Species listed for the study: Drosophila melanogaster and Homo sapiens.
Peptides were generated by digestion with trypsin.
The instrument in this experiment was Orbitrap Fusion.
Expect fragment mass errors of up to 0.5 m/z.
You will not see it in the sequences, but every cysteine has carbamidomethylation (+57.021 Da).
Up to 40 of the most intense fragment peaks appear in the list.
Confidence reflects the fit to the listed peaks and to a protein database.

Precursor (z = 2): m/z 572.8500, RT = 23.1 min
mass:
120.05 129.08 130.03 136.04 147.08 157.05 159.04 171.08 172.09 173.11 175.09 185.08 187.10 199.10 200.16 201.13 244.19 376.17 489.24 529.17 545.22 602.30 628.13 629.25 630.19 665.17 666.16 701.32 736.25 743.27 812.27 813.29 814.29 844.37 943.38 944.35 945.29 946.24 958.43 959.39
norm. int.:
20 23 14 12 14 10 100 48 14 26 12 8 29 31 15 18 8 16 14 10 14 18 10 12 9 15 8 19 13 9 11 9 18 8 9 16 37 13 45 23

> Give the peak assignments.
147.08 = y1; 376.17 = y3; 489.24 = y4; 602.30 = y5; 701.32 = y6; 958.43 = y9; 529.17 = y10^2; 187.10 = b2; 244.19 = b3; 129.08 = y1-H2O; 159.04 = a2; 959.39 = y9 isotope

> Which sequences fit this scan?
  SVGSLVLLTQK (near certain, 99%)

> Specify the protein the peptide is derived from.
Transcription factor E2F2 (E2f2, O77051, Drosophila melanogaster), residues 74 to 84.